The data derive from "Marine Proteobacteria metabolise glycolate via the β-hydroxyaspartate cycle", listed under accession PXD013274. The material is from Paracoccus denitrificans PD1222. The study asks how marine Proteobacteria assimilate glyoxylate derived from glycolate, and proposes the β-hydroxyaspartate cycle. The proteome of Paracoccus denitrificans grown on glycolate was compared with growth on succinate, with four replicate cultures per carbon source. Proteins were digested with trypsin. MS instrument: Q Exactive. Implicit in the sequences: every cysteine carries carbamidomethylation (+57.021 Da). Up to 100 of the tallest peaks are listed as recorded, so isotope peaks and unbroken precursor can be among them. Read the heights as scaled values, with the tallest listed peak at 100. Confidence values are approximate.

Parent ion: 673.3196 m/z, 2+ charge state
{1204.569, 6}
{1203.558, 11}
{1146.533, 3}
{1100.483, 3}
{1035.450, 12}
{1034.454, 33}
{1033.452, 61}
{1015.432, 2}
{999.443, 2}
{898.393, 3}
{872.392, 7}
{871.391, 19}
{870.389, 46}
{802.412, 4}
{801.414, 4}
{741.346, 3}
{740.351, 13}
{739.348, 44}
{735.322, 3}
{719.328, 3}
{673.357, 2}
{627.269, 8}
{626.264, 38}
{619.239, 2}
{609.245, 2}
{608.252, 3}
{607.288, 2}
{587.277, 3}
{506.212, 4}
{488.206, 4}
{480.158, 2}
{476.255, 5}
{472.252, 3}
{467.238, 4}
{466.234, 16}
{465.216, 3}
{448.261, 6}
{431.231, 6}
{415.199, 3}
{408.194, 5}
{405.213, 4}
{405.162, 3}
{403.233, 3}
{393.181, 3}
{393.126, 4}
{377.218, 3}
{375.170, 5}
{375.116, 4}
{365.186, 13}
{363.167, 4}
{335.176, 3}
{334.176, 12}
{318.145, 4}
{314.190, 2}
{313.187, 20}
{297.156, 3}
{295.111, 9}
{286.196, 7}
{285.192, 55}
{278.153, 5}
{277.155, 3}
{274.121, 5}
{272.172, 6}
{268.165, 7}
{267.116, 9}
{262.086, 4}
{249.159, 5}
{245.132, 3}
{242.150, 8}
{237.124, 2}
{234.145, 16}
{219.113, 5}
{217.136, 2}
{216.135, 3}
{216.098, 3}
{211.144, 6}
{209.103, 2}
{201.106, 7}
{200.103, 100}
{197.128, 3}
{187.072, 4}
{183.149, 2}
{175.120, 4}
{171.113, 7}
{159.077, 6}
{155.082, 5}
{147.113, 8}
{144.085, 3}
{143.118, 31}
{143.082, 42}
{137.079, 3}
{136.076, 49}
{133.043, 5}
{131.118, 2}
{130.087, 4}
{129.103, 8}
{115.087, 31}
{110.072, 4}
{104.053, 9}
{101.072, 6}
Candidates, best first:
1. AAGLYMICTMSK (confidence 99%)
PTMs: only the fixed ones | Formula: C57H96N14O17S3 | Precursor mass error: +0.5 ppm | Share of listed intensity explained: 85% | Cleavages seen: 10 of 11 | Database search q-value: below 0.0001 | From protein: Branched-chain-amino-acid aminotransferase (ilvE, A1B595) | Protein positions: 159-170 | Protein's organism: Paracoccus denitrificans | Precursor neutral mass: 1344.625 Da
Peak identities:
200.103	b_3
1033.452	y_8
285.192	a_4
136.076	immonium Y
870.389	y_7
739.348	y_6
143.082	b_2
626.264	y_5
1034.454	y_8 13C
115.087	a_2
143.118	int. GL-CO
313.187	b_4
871.391	y_7 13C
234.145	y_2
466.234	y_4
740.351	y_6 13C
365.186	y_3
1035.450	y_8 13C2
334.176	int. GLY
1203.558	y_10
267.116	int. YM-CO
295.111	int. YM
104.053	immonium M
147.113	y_1
627.269	y_5 13C
242.150	int. AGL
129.103	y_1-H2O
201.106	b_3 13C
171.113	int. GL
286.196	a_4 13C
872.392	y_7 13C2
1204.569	y_10 13C
249.159	int. LY-CO
476.255	b_5
274.121	int. IC
375.170	int. ICT
133.043	immonium C(cam)
408.194	int. LYM
130.087	y_1-NH3
405.213	int. AGLY
262.086	int. CT
467.238	y_4 13C
393.126	int. CTM
506.212	int. MICT
375.116	int. CTM-H2O
465.216	int. GLYM
216.135	y_2-H2O
1146.533	y_9
245.132	int. MI
137.079	immonium Y 13C
405.162	int. MIC
335.176	int. GLY 13C
144.085	b_2 13C
277.155	int. LY
608.252	y_5-H2O
607.288	b_6
480.158	int. CTMS
314.190	b_4 13C
217.136	int. MI-CO